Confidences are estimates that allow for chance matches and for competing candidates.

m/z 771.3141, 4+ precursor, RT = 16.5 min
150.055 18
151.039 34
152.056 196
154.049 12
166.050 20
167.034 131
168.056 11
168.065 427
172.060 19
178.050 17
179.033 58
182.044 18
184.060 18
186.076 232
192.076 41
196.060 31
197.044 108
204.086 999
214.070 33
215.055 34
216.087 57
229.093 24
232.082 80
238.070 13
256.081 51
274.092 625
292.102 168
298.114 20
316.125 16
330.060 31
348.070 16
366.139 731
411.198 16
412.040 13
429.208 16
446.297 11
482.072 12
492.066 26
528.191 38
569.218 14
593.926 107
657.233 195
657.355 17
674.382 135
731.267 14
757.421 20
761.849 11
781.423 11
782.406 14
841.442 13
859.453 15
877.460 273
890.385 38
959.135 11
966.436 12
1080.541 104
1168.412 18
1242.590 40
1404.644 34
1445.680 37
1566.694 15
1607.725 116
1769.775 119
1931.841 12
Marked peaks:
y4 446.297
b3 229.093
b5 429.208
b5-H2O 411.198
oxonium HexNAc-2H2O 168.065
oxonium HexNAc-H2O 186.076
oxonium HexNAc 204.086
oxonium NeuAc-H2O 274.092
oxonium NeuAc 292.102
oxonium HexHexNAc 366.139
oxonium Hex2HexNAc 528.191
oxonium HexHexNAcNeuAc 657.233
Y0 674.382
Y1 877.460
Y2 1080.541
Y3 1242.590
Y4 1404.644
Y5 1566.694
Ranked matches:
* GGN(HexNAc5Hex5NeuAc2)LSVK (probable, 90%)
Calculated mass: 3081.2277 Da | Mass error: -0.1 ppm | Matched intensity: 70% | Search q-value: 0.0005 | Measured neutral mass: 3081.227 Da | Stretches of unproven order: G1-N3, L4-S5, V6-K7

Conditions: The proteins underwent trypsin digestion. Fragmentation used: HCD.